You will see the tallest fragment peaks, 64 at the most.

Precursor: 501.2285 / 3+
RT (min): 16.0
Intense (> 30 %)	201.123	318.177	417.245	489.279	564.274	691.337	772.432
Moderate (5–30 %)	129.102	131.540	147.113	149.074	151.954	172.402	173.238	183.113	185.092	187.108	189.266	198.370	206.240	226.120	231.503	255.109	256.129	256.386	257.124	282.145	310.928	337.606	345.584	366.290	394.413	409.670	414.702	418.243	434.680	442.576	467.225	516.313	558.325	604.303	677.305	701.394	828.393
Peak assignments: 418.24 is y4 | 489.28 is y5 +A | 604.30 is y6 +D | 691.34 is y7 +S | 828.39 is y8 +H | 414.70 is y8²⁺ | 564.27 is y11²⁺ +PTT | 677.31 is y13-NH3²⁺
Sequence: MQDPTTHSDASVGR
How sure: 0.90
Alternative assignments: none found
Calculated monoisotopic mass: 1500.6627 Da | Precursor mass error: +0.6 ppm | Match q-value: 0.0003 | Protein match: Formate dehydrogenase (THSYN_16385, A0A2K8U9V8) | Location: 1-14 | Observed mass: 1500.664 Da | Order not fixed by the main ion series: M1-D3, P4-T6, S11-R14
Likely co-fragmented peptide: EVAGQVVGNK, charge 2, m/z 500.77; its peaks: 147.11 is y1 | 318.18 is y3 | 417.25 is y4 | 516.31 is y5 | 701.39 is y7 | 772.43 is y8

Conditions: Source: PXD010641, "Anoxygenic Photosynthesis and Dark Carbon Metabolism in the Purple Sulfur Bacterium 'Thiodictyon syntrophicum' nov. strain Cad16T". Sample species: Candidatus Thiodictyon syntrophicum str. Cad16. Conditions of this sample: strain: Cad16T; genome: GCA_002813775.1; material: cells from in situ dialysis bag culture; medium: autotrophic Pfennig's medium II; setting: Lake Cadagno chemocline, in situ. Proteins were subjected to digestion with trypsin. MS2 spectra: HCD, acquired on Q Exactive.